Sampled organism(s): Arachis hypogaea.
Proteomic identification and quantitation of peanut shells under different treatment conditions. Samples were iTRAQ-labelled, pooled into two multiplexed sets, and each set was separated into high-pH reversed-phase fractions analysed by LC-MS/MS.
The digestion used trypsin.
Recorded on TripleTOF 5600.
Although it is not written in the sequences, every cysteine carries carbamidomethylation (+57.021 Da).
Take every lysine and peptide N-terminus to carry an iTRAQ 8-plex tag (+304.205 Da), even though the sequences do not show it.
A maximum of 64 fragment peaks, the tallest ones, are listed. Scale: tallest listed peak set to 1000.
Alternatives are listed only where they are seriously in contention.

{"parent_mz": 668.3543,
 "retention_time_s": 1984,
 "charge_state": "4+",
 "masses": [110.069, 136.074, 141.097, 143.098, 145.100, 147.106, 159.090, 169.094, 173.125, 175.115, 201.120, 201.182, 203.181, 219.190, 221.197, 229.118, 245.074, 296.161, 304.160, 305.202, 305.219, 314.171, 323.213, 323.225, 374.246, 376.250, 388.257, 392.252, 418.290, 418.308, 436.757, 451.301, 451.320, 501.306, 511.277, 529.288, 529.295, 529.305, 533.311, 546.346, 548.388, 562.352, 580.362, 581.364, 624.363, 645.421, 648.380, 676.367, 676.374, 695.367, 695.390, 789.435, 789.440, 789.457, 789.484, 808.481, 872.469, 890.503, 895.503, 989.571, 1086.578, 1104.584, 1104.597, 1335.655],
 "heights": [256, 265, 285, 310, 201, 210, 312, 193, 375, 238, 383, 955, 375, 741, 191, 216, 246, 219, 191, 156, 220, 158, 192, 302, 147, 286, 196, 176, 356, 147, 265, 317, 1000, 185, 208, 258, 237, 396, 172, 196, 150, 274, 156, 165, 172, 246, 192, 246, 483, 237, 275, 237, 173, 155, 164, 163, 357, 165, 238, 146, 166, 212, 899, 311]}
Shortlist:
1) SHFLTVDLNTDEVSIDEK (confidence 0.99)
Modifications: only the fixed ones
Molecular formula: C103[13C]14H188N28[15N]2O40
Monoisotopic mass: 2669.4009 Da
Cleavages seen: 12 of 17
From protein: Amine oxidase (Ahy_A08g040399, A0A445BZ60)
Precursor neutral mass: 2669.388 Da
Peak assignments: [(451.320, "y1"), (580.362, "y2"), (695.390, "y3"), (808.481, "y4"), (895.503, "y5"), (392.252, "b1"), (529.305, "b2"), (676.374, "b3"), (789.457, "b4"), (890.503, "b5"), (989.571, "b6"), (1104.597, "b7"), (562.352, "y2-H2O"), (436.757, "b5-H2O 2+"), (1086.578, "b7-H2O"), (501.306, "a2"), (648.380, "a3"), (110.069, "imm. H")]